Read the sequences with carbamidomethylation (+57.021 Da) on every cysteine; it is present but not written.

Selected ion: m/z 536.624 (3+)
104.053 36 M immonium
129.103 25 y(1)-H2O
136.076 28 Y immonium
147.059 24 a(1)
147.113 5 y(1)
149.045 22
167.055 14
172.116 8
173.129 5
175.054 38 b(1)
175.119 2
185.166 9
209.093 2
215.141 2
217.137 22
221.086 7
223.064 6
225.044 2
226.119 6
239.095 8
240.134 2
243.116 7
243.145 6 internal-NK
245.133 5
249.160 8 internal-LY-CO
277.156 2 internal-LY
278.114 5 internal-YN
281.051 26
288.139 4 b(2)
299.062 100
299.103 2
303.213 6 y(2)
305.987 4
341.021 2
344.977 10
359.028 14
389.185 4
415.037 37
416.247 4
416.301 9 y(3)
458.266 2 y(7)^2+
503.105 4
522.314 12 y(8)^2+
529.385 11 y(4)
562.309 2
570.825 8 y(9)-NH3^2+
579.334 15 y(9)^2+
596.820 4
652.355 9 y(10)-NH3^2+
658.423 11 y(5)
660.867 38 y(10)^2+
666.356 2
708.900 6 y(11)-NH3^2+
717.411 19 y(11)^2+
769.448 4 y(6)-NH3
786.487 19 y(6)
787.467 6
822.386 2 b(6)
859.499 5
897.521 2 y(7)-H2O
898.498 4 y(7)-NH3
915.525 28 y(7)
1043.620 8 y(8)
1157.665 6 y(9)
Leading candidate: [+43.0058]-MLYNKEQELLRK
Confidence: highly likely
Lower-ranked matches: n/a
Modified residues: carbamylation on the N-terminus | Chemical formula: C70H118N20O21S | Monoisotopic mass: 1606.8501 Da | Backbone bonds with an ion: 11 of 11 | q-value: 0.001 | Source protein: Acyl-CoA dehydrogenase, short-chain specific (acdB, Q188I5) | Species: Clostridioides difficile | Order taken from the database: none

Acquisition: Biological source: Clostridioides difficile 630. The sample: strain: 630; material: spores; extract: total spore proteins, urea 8 M. The peptides result from digestion with trypsin. Instrument and fragmentation method: Q Exactive HF, HCD.